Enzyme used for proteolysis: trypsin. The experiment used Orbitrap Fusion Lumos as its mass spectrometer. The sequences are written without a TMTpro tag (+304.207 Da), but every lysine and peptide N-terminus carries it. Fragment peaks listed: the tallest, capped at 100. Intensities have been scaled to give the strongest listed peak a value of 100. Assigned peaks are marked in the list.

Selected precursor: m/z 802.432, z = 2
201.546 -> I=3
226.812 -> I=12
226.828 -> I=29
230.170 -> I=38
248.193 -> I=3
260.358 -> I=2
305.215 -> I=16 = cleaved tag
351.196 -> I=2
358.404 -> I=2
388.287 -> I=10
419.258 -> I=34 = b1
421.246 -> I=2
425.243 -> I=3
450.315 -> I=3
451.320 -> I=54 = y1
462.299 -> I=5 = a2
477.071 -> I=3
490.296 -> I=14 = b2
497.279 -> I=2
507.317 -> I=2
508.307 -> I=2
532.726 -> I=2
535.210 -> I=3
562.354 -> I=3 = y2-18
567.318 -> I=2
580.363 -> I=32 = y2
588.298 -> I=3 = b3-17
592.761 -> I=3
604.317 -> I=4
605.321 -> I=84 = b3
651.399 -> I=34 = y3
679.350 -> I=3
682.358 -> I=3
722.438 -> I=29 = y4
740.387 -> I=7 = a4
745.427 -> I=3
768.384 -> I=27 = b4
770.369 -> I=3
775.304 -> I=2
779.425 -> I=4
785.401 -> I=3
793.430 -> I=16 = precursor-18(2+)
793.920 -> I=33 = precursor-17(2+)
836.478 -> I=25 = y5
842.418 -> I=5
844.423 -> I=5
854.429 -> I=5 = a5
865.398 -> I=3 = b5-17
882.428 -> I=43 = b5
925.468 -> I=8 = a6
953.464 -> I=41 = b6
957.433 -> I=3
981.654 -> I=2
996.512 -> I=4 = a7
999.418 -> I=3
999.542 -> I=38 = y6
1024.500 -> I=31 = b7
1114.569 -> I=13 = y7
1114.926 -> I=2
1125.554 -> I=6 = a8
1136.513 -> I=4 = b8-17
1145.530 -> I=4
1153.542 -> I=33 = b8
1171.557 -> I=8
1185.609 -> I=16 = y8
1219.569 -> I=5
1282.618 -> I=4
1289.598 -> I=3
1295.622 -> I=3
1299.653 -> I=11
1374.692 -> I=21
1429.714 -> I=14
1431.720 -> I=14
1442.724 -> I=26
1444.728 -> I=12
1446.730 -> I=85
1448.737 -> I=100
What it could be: {"NADYNAAEK": "almost certain"}
Elemental formula: C57[13C]14H112N14[15N]4O23 | Calculated mass: 1602.8499 Da | Intensity explained: 58% | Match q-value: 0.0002 | Order taken from the database: none